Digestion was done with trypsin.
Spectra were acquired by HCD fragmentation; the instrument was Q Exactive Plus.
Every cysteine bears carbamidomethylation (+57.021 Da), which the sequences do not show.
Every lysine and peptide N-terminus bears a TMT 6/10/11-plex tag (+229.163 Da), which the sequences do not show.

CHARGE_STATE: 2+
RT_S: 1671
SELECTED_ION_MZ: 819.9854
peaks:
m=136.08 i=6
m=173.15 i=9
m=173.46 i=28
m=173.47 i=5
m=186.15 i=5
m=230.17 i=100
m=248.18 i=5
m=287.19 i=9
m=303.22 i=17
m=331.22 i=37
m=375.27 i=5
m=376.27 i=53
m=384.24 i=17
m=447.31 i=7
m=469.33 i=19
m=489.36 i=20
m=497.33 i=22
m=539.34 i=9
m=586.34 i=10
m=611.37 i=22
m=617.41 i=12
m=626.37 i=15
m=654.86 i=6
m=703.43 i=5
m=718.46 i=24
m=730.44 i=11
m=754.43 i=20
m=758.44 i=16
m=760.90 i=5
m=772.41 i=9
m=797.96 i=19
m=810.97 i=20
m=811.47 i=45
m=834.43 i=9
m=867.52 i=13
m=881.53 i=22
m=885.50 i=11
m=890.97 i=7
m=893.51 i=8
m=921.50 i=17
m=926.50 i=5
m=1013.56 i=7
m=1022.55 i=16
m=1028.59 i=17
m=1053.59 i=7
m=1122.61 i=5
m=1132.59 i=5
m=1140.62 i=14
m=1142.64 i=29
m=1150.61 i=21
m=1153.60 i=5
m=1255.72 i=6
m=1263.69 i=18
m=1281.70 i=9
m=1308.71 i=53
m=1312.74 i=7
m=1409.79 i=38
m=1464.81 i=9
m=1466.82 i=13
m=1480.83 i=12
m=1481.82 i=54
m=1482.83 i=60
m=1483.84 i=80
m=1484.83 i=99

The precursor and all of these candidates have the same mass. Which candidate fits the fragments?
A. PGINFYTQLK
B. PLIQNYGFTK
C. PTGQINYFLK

A
In terms of matched b and y ions, the counts are 17 for A, 3 for B and 5 for C.

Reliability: confident, 99%
Assigned peaks: 136.08 Y immonium, 230.17 intact tag, 376.27 y1, 384.24 b2, 469.33 a3, 489.36 y2, 497.33 b3, 611.37 b4, 617.41 y3, 718.46 y4, 730.44 a5, 758.44 b5, 810.97 precursor-18^2, 811.47 precursor-17^2, 881.53 y5, 893.51 a6, 921.50 b6, 1022.55 b7, 1028.59 y6, 1122.61 a8, 1132.59 b8-18, 1142.64 y7, 1150.61 b8, 1255.72 y8, 1263.69 b9, 1312.74 y9